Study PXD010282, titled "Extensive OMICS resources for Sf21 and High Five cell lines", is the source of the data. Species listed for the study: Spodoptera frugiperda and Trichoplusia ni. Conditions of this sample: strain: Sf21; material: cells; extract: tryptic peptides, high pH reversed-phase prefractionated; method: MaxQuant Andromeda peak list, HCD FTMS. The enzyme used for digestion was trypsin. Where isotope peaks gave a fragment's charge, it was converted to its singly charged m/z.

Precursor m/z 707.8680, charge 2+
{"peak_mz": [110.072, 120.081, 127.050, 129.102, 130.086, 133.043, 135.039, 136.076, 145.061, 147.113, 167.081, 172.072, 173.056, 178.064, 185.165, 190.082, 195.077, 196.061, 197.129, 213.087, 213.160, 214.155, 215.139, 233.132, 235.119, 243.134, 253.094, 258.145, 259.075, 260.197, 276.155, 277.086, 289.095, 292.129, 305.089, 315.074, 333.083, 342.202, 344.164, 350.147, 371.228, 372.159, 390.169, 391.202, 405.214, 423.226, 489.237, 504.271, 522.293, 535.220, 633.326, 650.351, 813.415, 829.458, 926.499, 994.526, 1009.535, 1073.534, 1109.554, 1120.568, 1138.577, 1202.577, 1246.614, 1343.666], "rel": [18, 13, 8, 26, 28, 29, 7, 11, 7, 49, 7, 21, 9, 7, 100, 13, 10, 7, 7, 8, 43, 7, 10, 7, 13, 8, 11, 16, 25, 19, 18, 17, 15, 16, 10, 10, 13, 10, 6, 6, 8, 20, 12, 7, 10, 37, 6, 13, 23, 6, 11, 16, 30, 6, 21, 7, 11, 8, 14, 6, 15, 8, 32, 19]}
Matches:
1) VLEM[Oxidation]LYQVFEK (almost certain, 99%)
Modified residues: oxidation on M4; Chemical formula: C66H103N13O19S; Calculated monoisotopic mass: 1413.7214 Da; Precursor mass error: +0.0 ppm; Bonds covered: 9 of 10; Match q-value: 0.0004; Measured neutral mass: 1413.721 Da; Residues the ladder does not order: V1-L2
Fragment matches: 147.11 y1 +K, 276.16 y2 +E, 423.23 y3 +F, 522.29 y4 +V, 650.35 y5 +Q, 813.42 y6 +Y, 926.50 y7 +L, 1073.53 y8 +M[Oxidation], 1202.58 y9 +E, 213.16 b2 +VL, 342.20 b3 +E, 489.24 b4 +M[Oxidation], 129.10 y1-H2O, 130.09 y1-NH3, 258.15 y2-H2O, 405.21 y3-H2O, 633.33 y5-NH3, 1009.54 y8-CH4SO, 1138.58 y9-CH4SO, 185.17 a2, 215.14 internal LE-CO, 243.13 internal LE, 259.08 internal EM[Oxidation]-H2O, 277.09 internal EM[Oxidation], 292.13 internal YQ, 372.16 internal LEM[Oxidation]-H2O, 390.17 internal LEM[Oxidation], 120.08 immonium F, 136.08 immonium Y